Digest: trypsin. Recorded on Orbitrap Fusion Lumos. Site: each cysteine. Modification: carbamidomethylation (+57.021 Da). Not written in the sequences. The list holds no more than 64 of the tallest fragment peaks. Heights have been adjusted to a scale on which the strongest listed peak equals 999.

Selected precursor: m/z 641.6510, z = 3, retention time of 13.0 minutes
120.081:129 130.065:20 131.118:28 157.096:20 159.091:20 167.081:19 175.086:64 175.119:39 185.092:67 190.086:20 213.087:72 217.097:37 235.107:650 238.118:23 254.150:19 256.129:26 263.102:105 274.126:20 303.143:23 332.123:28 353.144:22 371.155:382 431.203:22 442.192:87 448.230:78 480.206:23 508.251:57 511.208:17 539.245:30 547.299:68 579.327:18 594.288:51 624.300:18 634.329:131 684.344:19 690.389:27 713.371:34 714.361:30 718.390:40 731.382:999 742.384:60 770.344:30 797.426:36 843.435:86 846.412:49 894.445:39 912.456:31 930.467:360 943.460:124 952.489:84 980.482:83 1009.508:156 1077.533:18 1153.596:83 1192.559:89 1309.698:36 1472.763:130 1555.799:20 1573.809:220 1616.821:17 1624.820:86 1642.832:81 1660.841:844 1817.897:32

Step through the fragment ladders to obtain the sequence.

Since the precursor at m/z 641.6510 has charge 3+, its neutral mass is 1921.931 Da.

y ladder (C-terminus first), start = water + proton (19.018):
y1 175.119: +156.101 = R
y3 448.230: +273.111 = tentatively C(+57.02) + L/I, or S + W, order unknown
y4 547.299: +99.069 = V
y5 634.329: +87.030 = S
y6 731.382: +97.053 = P
y7 846.412: +115.030 = D
y8 943.460: +97.048 = P
y10 1153.596: +210.136 = tentatively L/I + P, order unknown
y11 1309.698: +156.102 = R
y12 1472.763: +163.065 = Y
y13 1573.809: +101.046 = T
y14 1660.841: +87.032 = S
Delta (MH+ - last y): 262.10 = tentatively D + F, or M + M, order unknown

b-ion ladder, read starting at the N-terminus, from a single proton (1.007):
b2 263.102: +262.095 = tentatively D + F, or M + M, order unknown
b 770.344: +507.242 = a gap that this step does not resolve
b 980.482: +210.138 = tentatively L/I + P, order unknown
b 1077.533: +97.051 = P
b 1192.559: +115.026 = D

From these steps alone: (262.095 Da)STYR(210.138 Da)PDPSV(273.111 Da)R.

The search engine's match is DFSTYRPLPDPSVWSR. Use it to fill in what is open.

DF accounts for the 262.095 gap (calc. 262.095).
PL accounts for the 210.138 gap (calc. 210.137).
WS accounts for the 273.111 gap (calc. 273.111).
Total: 1921.932 Da calculated, 1921.931 Da from the precursor.

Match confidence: 99%
Peak annotations:
imm F	120.081
PS-CO internal	157.096
imm W	159.091
PS-H2O internal	167.081
y1	175.119
PS internal	185.092
PD internal	213.087
a2	235.107
b2	263.102
b3-H2O	332.123
y3-NH3	431.203
y3	448.230
STYR internal	508.251
y4	547.299
y5	634.329
y6-H2O	713.371
y6-NH3	714.361
y6	731.382
b6	770.344
y7	846.412
y8	943.460
a8	952.489
b8	980.482
b9	1077.533
y10	1153.596
b10	1192.559
y11	1309.698
y12	1472.763
y13-H2O	1555.799
y13	1573.809
y14-H2O	1642.832
y14	1660.841